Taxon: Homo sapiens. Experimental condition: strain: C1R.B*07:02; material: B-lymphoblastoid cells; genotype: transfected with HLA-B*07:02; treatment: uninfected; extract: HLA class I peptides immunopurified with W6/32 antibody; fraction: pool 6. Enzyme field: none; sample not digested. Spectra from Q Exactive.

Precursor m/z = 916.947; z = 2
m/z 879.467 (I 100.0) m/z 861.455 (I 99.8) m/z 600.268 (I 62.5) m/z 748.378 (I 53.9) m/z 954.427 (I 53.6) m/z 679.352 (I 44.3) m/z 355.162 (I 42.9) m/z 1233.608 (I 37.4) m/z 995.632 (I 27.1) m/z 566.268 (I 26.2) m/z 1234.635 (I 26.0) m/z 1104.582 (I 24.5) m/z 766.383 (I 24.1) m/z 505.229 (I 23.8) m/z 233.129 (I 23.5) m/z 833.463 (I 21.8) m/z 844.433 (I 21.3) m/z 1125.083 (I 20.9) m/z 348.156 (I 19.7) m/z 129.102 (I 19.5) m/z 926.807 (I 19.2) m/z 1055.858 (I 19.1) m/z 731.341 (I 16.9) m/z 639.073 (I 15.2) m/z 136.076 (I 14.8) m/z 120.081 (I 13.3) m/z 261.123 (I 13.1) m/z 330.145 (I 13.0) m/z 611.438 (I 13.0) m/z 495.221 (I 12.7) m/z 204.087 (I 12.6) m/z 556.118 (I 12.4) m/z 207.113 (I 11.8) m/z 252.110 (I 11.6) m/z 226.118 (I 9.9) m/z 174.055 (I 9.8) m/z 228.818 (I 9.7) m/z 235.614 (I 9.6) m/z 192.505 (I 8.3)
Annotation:
120.081 imm F
136.076 imm Y
226.118 internal PQ
233.129 internal PY-CO
252.110 b2
261.123 internal PY
330.145 internal PYS-H2O
348.156 internal PYS
355.162 internal PQE
495.221 internal PYSF
566.268 b5
600.268 y5
679.352 b6
748.378 b7-H2O
766.383 b7
861.455 b8-H2O
879.467 b8
954.427 y8
1104.582 b10
Best match: NHNSLLSLPQEPYSFS 0.90
Elemental formula: C82H121N21O27
Calculated mass: 1831.8741 Da
Share of listed intensity explained: 65%
Cleavages seen: 7 of 15
Observed mass: 1831.879 Da